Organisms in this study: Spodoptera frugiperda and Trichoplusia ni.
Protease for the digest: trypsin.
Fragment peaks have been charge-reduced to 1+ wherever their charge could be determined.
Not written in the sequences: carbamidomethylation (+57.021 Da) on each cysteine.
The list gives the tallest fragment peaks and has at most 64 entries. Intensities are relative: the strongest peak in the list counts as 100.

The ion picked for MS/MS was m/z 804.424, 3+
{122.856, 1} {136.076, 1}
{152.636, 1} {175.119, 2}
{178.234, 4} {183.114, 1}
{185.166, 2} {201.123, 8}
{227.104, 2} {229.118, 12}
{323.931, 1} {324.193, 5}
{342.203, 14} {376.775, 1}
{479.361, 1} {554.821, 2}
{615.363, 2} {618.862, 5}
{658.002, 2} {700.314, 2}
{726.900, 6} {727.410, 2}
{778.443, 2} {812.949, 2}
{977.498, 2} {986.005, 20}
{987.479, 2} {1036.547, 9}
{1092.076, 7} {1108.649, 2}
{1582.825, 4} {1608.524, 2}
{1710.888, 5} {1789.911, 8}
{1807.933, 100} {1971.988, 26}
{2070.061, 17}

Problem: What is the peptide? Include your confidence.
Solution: EVIVYPEESEKPPLGEGLNRR 99%

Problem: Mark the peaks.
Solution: 175.119 y1, 615.363 y5, 618.862 y11(2+), 726.900 y13(2+), 1710.888 y15, 1807.933 y16, 986.005 y17(2+), 2070.061 y18, 1092.076 y19(2+), 229.118 b2, 342.203 b3, 1789.911 y16-H2O, 324.193 b3-H2O, 201.123 a2, 227.104 internal PE, 700.314 internal PEESEK, 136.076 Y immonium